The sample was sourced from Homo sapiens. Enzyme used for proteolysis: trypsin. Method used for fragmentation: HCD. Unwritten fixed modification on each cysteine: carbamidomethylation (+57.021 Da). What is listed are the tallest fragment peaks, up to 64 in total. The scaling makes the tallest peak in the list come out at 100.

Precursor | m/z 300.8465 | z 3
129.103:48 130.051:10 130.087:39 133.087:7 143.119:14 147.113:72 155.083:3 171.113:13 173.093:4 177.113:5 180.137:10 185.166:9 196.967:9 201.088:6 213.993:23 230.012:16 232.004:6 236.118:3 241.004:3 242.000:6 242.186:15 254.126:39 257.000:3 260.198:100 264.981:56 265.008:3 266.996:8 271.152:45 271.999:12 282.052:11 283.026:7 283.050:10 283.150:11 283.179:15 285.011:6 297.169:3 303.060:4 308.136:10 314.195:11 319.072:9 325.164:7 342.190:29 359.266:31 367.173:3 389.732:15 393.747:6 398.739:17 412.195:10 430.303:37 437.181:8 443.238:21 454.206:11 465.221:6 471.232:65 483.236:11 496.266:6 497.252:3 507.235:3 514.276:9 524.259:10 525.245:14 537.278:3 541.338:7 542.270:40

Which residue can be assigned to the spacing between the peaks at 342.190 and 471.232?
The two peaks differ by 129.042; this matches glutamate (E), residue mass 129.043.

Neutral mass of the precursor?
First m/z − 1.00728, then × 3: 899.518 Da.

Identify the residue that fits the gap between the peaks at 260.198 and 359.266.
The gap comes to 99.068. The residue that fits is valine (V), residue mass 99.068.

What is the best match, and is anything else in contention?
NRAEAVLK
Probability correct: 99%

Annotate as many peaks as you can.
129.103 is y1-H2O+, 130.087 is y1-NH3+, 143.119 is int AV-CO, 147.113 is y1+, 171.113 is int AV, 173.093 is int AE-CO, 180.137 is y3++, 201.088 is int AE, 236.118 is b4++, 242.186 is y2-H2O+, 254.126 is b2-NH3+, 260.198 is y2+, 271.152 is b2+, 314.195 is a3+, 325.164 is b3-NH3+, 342.190 is b3+, 359.266 is y3+, 393.747 is y7++, 430.303 is y4+, 443.238 is a4+, 454.206 is b4-NH3+, 471.232 is b4+, 514.276 is a5+, 524.259 is b5-H2O+, 525.245 is b5-NH3+, 541.338 is y5-H2O+, 542.270 is b5+